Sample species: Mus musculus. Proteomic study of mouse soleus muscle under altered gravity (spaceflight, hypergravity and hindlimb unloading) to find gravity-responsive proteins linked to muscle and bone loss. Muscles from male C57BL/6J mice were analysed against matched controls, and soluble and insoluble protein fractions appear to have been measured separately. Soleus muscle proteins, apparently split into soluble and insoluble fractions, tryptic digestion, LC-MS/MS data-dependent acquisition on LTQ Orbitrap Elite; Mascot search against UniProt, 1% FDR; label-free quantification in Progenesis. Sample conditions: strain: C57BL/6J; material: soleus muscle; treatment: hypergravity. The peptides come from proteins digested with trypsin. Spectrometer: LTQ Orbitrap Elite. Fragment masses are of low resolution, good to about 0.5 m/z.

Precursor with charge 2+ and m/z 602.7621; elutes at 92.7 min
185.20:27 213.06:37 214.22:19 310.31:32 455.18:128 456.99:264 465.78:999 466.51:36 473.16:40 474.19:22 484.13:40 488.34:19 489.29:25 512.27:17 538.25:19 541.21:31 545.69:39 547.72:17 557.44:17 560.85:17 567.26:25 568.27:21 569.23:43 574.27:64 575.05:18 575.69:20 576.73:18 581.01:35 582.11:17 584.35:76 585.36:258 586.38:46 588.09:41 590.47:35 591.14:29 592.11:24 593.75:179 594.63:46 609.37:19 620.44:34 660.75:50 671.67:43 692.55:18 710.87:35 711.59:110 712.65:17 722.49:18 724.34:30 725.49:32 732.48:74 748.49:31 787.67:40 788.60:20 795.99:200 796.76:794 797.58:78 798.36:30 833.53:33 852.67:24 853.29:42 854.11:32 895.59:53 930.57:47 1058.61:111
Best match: C[+39.9949]MPTFQFYK - more likely than not
Neutral mass: 1203.510 Da
Peaks accounted for:
- 310.31: y2
- 455.18: b4-H2O
- 456.99: y7-H2O++ or y3
- 465.78: y7++
- 473.16: b4
- 585.36: y4
- 586.38: y4 13C
- 593.75: parent-H2O++
- 620.44: b5
- 732.48: y5
- 748.49: b6
- 833.53: y6
- 895.59: b7
- 930.57: y7
- 1058.61: b8